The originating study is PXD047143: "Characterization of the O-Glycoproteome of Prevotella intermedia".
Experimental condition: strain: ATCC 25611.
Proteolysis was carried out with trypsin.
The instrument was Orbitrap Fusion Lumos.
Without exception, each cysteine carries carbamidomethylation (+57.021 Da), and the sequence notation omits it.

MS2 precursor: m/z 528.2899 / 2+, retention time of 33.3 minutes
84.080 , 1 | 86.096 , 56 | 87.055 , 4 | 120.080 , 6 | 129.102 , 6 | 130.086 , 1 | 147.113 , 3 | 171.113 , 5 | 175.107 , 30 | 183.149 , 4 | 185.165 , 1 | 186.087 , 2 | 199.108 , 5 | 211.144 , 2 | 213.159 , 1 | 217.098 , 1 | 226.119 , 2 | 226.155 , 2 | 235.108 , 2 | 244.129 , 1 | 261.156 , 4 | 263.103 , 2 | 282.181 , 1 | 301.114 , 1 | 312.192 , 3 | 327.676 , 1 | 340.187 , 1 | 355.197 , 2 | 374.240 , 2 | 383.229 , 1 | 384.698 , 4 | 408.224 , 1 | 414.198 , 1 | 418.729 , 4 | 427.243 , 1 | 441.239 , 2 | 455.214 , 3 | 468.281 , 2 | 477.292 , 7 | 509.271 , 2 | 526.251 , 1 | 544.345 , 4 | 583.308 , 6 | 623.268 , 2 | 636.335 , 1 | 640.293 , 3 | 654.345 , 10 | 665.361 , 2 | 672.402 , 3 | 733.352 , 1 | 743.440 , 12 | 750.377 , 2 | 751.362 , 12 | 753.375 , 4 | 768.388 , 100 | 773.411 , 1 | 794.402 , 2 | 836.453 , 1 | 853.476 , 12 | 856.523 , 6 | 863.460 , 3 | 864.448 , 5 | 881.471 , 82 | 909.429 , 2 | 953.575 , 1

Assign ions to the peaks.
ion	m/z
y2+ +VG	175.107
b2+ +KP	226.155
b3+ +E	355.197
b4+ +L	468.281
b5+ +D	583.308
b6+ +A	654.345
b6++	327.676
b7+ +N	768.388
b7++	384.698
b8+ +I	881.471
b8++	441.239
b6-H2O+	636.335
b7-H2O+	750.377
b7-NH3+	751.362
b8-H2O+	863.460
b8-NH3+	864.448
a8+	853.476
int IV-CO	185.165
int AN	186.087
int IV	213.159
int DAN	301.114
int PEL	340.187
int LDAN	414.198
int PELD	455.214
int PELDA	526.251
int PELDAN	640.293
imm. K-NH3	84.080
imm. L/I	86.096
imm. N	87.055

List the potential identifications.
* KPELDANIVG	confident, 99%

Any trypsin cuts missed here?
Count: 0.

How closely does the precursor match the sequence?
m/z calculated: 528.2902. Resulting error: -0.6 ppm.